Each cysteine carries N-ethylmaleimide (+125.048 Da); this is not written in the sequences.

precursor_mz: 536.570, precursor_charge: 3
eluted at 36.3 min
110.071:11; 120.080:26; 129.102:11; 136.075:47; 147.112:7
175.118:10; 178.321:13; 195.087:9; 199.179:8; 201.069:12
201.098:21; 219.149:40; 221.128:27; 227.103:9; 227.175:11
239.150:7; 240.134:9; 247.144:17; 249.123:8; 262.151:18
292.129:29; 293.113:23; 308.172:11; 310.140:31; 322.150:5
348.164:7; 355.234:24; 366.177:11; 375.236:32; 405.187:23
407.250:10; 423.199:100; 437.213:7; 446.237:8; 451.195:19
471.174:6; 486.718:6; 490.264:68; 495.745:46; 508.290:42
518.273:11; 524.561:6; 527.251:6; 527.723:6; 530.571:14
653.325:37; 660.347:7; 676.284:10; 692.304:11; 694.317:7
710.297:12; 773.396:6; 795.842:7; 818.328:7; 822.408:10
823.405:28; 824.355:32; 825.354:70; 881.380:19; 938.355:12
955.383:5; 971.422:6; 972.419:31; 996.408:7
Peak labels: 175.118 is y(1) +R; 262.151 is y(2) +S; 375.236 is y(3) +I; 490.264 is y(4) +D; 653.325 is y(5) +Y; 881.380 is y(6) +C; 996.408 is y(7) +D; 676.284 is y(10)++ +PEE; 955.383 is b(7); 239.150 is b(2)-H2O; 240.134 is b(2)-NH3; 120.080 is b(2)-H2O++; 710.297 is b(6)-NH3; 938.355 is b(7)-NH3; 530.571 is precursor-H2O+++; 471.174 is internal PEED; 136.075 is imm. Y
Assignment: QKPEEDCYDISR
ID confidence: confident, 99%
Modifications: only the fixed ones; Matched intensity: 28%; Cleavages seen: 8 of 11; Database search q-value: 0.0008; Neutral mass: 1606.688 Da; Order taken from the database: Q1-K2, P3-E5

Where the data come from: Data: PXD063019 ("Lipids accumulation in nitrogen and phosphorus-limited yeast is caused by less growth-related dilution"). Species in the dataset: Yarrowia lipolytica and Rhodotorula toruloides. The peptides come from proteins digested with trypsin. Fragmentation | HCD.